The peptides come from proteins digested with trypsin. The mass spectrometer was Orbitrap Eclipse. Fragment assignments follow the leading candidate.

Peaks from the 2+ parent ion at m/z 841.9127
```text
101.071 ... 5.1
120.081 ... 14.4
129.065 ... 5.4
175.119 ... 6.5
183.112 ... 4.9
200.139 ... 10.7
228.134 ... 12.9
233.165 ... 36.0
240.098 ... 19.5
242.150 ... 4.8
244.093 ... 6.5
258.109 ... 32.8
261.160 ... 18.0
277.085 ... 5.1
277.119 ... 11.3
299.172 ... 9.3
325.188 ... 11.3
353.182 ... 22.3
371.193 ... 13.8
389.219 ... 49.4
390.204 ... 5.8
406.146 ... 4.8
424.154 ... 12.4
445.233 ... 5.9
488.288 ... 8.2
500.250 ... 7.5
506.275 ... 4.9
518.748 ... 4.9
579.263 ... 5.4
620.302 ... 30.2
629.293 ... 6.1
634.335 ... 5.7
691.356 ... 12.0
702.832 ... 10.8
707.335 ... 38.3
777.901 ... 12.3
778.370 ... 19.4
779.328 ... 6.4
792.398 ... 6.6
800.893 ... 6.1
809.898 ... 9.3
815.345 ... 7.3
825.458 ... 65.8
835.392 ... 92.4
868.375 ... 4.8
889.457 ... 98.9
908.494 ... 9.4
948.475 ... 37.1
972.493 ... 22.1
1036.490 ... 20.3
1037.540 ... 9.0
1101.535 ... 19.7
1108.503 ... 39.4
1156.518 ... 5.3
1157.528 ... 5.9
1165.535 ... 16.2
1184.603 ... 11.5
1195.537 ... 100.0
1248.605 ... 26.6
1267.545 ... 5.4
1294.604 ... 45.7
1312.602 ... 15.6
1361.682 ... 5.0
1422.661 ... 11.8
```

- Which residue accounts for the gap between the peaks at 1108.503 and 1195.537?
  A gap of 87.034 fits serine (S), residue mass 87.032.

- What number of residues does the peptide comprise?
  16 residues.

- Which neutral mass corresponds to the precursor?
  1681.811 Da, the result of (m/z minus 1.00728) times 2.

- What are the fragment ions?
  {"imm(Q)": 101.071, "imm(F)": 120.081, "internal GA": 129.065, "y1": 175.119, "internal QV-CO": 200.139, "internal QV": 228.134, "a2": 233.165, "internal IQ": 242.150, "b2": 261.160, "b3": 389.219, "b4": 488.288, "y6": 620.302, "y14-H2O++": 702.832, "y7": 707.335, "y8": 778.370, "y9": 835.392, "y10": 948.475, "y11": 1108.503, "y12": 1195.537, "y13": 1294.604, "y14": 1422.661}

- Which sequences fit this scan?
  FIQVSC[Carbamidomethyl]LGASPSSSSR
Est. probability: 99%
Apparently also in the isolation window: EQIFEM[Oxidation]PTGGAAIM[Oxidation]R, charge 2, m/z 841.90; its peaks: b2 258.109, b3 371.193, y4 506.275, y6 634.335, y7 691.356, y9 889.457, y10 1036.490, y11 1165.535, y12 1312.602